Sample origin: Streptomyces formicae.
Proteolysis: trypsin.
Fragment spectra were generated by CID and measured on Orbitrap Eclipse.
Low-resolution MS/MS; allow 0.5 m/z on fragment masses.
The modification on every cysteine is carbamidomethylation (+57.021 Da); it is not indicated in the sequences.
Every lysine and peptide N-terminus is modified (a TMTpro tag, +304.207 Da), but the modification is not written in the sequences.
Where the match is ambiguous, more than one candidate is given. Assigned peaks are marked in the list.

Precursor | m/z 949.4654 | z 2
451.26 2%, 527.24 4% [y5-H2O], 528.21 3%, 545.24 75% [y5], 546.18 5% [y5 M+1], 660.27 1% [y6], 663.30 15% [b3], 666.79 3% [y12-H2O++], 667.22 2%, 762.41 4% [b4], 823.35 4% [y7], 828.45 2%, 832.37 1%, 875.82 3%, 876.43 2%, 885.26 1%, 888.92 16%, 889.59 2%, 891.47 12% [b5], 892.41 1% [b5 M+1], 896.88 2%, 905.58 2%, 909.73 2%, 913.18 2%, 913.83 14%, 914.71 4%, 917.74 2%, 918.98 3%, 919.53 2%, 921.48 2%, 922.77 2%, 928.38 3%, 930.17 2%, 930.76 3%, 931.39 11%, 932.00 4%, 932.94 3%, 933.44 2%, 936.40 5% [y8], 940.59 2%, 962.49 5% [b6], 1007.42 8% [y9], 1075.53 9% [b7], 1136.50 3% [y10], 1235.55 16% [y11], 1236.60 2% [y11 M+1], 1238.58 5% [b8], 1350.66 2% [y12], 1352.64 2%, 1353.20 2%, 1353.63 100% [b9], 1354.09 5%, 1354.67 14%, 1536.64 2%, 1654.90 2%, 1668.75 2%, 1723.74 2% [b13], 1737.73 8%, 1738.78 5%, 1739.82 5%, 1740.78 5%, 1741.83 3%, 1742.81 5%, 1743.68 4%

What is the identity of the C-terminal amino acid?
Arginine, R.

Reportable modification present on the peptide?
No modifications to list.

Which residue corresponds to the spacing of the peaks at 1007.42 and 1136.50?
It works out to 129.08, which fits glutamate (E) (residue mass 129.04).

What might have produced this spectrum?
GWDVEALYDPSGER [0.99]

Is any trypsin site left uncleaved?
Zero.

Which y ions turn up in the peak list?
y5, y6, y7, y8, y9, y10, y11 and y12.

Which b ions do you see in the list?
b3, b4, b5, b6, b7, b8, b9 and b13.